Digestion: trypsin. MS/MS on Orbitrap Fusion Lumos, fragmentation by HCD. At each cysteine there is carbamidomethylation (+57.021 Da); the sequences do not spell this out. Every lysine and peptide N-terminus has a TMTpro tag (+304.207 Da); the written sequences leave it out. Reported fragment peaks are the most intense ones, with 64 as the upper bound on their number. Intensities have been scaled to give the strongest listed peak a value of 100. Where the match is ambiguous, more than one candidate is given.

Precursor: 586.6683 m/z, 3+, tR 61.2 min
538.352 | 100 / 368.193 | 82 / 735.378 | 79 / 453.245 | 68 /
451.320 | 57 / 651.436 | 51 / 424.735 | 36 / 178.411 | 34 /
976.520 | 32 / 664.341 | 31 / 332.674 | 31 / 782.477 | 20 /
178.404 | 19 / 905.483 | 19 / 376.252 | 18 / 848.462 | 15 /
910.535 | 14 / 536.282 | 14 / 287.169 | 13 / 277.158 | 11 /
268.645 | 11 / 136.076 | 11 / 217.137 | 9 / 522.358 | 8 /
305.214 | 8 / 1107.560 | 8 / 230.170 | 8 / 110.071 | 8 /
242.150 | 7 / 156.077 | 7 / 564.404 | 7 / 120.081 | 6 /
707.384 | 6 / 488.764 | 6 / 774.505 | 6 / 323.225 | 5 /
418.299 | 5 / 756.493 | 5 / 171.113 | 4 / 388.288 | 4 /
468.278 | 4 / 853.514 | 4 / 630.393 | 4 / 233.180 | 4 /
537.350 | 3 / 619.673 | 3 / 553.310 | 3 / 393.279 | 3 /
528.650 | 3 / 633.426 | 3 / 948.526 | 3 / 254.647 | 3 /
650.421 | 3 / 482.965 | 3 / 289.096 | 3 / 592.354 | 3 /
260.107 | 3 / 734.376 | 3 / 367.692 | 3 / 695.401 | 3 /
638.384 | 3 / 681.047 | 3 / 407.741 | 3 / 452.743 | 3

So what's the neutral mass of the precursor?
Subtract 1.00728 from the m/z and multiply the result by 3: 1756.983 Da.

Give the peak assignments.
y1 +K (451.32), y2 +S (538.35), y3 +L (651.44), y4 +M (782.48), y5 +A (853.51), y6 +G (910.54), b1 +A (376.25), b2 +C (536.28), b3 +Q (664.34), b4 +A (735.38), b5 +L (848.46), b6 +G (905.48), b7 +A (976.52), b8 +M (1107.56), y3-H2O (633.43), a4 (707.38), a7 (948.53), internal LG (171.11), internal ALG (242.15), internal GAM (260.11), internal CQ (289.10), tag ion (305.21)

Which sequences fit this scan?
ACQALGAMLSK [0.99]

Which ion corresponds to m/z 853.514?
m/z 853.514 = y5; the last 5 residues (AMLSK), charge 1+.

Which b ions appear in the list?
b1, b2, b3, b4, b5, b6, b7 and b8.

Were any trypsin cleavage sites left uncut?
There are none.